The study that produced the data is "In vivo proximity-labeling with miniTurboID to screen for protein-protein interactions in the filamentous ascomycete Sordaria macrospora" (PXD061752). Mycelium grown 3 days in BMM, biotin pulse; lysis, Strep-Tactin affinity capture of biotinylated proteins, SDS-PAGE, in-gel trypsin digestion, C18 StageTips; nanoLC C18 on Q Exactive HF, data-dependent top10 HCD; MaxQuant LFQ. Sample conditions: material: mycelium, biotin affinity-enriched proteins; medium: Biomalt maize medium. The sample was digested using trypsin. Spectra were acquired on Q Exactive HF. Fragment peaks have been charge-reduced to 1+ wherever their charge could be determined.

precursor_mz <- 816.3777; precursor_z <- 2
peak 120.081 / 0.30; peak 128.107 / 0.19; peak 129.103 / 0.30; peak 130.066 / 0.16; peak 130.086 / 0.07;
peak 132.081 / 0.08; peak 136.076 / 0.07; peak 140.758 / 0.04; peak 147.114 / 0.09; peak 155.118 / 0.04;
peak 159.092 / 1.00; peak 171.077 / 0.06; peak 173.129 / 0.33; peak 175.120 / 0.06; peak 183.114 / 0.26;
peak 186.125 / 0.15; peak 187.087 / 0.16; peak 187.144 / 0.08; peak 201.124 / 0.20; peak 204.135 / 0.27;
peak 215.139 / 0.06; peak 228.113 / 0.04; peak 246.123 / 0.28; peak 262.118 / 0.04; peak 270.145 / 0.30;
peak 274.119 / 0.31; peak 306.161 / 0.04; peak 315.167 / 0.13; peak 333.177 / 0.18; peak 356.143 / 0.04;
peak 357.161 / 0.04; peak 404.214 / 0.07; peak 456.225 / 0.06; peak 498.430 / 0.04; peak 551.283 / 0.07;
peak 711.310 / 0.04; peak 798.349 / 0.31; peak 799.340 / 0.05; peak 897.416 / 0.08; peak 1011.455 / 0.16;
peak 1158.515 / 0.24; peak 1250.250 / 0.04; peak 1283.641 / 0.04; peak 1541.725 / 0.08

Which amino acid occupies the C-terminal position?
Lysine (K)

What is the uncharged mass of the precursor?
1630.741 Da, where the mass equals 2 times (m/z − 1.00728).

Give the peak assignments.
120.081 -> imm F, 129.103 -> y1-H2O, 130.086 -> y1-NH3, 147.114 -> y1, 159.092 -> imm W, 173.129 -> a2, 183.114 -> b2-H2O, 186.125 -> y2-H2O, 201.124 -> b2, 204.135 -> y2, 246.123 -> internal-SW-CO, 262.118 -> internal-FN, 270.145 -> b3-H2O, 274.119 -> internal-SW, 315.167 -> y3-H2O, 333.177 -> y3, 404.214 -> y4, 456.225 -> b4-H2O, 551.283 -> y5, 711.310 -> y6, 798.349 -> y7, 897.416 -> y8, 1011.455 -> y9, 1158.515 -> y10

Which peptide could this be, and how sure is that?
VTSWFNVSC[Carbamidomethyl]FAEGK
Confidence: very strong, 99%